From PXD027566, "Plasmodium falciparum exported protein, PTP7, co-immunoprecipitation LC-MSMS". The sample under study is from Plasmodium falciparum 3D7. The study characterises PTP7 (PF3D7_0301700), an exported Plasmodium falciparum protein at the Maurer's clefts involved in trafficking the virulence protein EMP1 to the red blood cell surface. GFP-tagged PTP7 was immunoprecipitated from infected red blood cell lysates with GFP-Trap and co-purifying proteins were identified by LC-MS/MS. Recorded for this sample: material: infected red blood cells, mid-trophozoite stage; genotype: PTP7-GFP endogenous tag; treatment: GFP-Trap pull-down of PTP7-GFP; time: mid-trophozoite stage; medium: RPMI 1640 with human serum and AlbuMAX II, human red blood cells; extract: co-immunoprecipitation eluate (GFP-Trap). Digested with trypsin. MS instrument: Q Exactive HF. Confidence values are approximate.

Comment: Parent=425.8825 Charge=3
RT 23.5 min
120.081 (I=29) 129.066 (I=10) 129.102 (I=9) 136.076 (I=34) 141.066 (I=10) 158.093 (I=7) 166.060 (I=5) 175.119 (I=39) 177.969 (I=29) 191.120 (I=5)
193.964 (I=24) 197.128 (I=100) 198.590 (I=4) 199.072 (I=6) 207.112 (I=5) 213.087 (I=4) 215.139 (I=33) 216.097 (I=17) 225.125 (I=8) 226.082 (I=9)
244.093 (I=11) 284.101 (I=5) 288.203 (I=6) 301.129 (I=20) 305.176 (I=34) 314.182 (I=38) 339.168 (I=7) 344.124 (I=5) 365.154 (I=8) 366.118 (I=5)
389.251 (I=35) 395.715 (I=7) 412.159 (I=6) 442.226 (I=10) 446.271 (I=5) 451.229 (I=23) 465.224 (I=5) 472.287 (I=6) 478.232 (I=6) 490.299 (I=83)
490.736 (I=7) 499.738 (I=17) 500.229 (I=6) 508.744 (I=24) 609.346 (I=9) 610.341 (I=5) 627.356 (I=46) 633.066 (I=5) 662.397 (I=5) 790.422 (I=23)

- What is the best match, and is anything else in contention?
  ELNEYHTTIR
Probability: 0.99

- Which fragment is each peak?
  y1 (175.119); y2 (288.203); y3 (389.251); y4 (490.299); y5 (627.356); y5^2 (314.182); y6 (790.422); y6^2 (395.715); y1-NH3 (158.093); y4-H2O (472.287); y5-H2O (609.346); y5-H2O^2 (305.176); y7-H2O^2 (451.229); y8-NH3^2 (508.744); b2-H2O (225.125); b3-H2O (339.168); a2 (215.139); internal NE-CO (216.097); internal NE-H2O (226.082); internal NE (244.093); internal YH (301.129); Y immonium (136.076)

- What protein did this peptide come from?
  Aminopeptidase P (APP, A0A144A2H0), residues 734 to 743.

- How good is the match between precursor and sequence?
  m/z calculated: 425.8824. Resulting error: +0.1 ppm.

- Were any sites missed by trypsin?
  No.